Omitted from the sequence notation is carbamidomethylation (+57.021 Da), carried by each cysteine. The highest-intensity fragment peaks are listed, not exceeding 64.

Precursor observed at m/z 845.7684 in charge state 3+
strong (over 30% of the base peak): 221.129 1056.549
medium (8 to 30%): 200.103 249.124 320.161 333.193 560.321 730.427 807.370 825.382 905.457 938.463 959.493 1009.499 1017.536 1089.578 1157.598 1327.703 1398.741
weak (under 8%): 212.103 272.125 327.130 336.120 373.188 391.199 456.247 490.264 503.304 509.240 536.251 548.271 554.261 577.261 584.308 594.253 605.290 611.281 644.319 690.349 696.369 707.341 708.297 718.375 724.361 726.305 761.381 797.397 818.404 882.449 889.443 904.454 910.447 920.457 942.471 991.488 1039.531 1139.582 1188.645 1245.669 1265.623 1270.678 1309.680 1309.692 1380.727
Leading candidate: TFAAYGDVLAQAGLTPNDGLGGIWK
Probability: 99%
Other contenders: none found
Precursor mass error: +1.1 ppm; Explained intensity: 76%; Bonds covered: 19 of 24; Measured neutral mass: 2534.283 Da; Residues whose order the peaks leave open: T1-F2, N17-D18, G19-L20, G22-I23, W24-K25
Peak assignments: y(10) at 1056.549, a(2) at 221.129, y(11) at 1157.598, b(3) at 320.161, b(2) at 249.124, y(7) at 730.427, y(13) at 1327.703, y(9) at 959.493, y(5) at 560.321, b(8) at 825.382, b(9) at 938.463, y(2) at 333.193, b(10) at 1009.499, y(14) at 1398.741, b(8)-H2O at 807.370, int AQ at 200.103, b(4) at 391.199, y(10)-NH3 at 1039.531, b(9)-H2O at 920.457, b(7) at 726.305, y(11)-H2O at 1139.582, b(5) at 554.261, y(12) at 1270.678, int PND at 327.130, y(13)-H2O at 1309.692, b(10)-H2O at 991.488, y(4) at 503.304, b(7)-H2O at 708.297, int YGD at 336.120, b(6) at 611.281, y(14)-H2O at 1380.727, b(5)-H2O at 536.251, int PN at 212.103, y(9)-NH3 at 942.471, int GDV at 272.125, b(13) at 1265.623, b(4)-H2O at 373.188

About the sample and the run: Origin (species): Streptomyces rimosus subsp. rimosus. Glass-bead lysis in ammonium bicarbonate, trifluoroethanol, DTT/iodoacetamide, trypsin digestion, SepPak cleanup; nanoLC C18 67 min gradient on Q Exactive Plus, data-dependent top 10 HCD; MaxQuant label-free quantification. Experimental condition: material: cells. Peptides were generated by digestion with trypsin. These are deconvoluted peaks, so an ion of higher charge, the precursor included, can appear at its 1+ m/z.